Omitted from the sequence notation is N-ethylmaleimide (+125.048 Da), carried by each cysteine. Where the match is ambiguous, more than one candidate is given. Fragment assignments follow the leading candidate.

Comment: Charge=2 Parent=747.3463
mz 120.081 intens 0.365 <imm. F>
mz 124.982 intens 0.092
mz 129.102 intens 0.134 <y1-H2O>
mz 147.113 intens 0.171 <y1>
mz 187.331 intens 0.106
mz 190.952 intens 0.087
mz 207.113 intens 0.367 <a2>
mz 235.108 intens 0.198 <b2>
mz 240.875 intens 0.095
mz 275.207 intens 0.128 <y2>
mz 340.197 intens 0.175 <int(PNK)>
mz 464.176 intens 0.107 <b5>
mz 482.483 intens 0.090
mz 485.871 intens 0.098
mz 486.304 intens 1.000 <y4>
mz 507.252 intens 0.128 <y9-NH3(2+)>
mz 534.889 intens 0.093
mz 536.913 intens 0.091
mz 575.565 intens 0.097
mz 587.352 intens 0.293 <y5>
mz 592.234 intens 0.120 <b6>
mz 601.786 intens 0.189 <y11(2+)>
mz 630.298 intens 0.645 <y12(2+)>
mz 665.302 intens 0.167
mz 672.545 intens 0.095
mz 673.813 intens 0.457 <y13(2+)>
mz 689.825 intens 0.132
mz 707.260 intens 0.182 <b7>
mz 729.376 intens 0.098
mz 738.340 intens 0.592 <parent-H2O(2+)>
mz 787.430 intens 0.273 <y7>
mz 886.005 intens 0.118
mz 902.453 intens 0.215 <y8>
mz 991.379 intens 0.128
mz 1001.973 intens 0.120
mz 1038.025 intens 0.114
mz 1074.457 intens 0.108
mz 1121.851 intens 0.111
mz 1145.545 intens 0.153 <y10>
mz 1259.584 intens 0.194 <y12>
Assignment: FSGGDQDEATPNKK (99%)
Molecular formula: C62H96N18O25 | Calculated mass: 1492.6794 Da | Share of listed intensity explained: 75% | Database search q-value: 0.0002 | Protein match: Nopp140, isoform E (Nopp140, M9PFZ1) | Species: Drosophila melanogaster

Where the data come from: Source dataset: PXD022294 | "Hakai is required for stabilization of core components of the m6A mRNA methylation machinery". The sample was sourced from Drosophila melanogaster. The digesting enzyme was trypsin. MS instrument: Q Exactive Plus | fragmentation: HCD.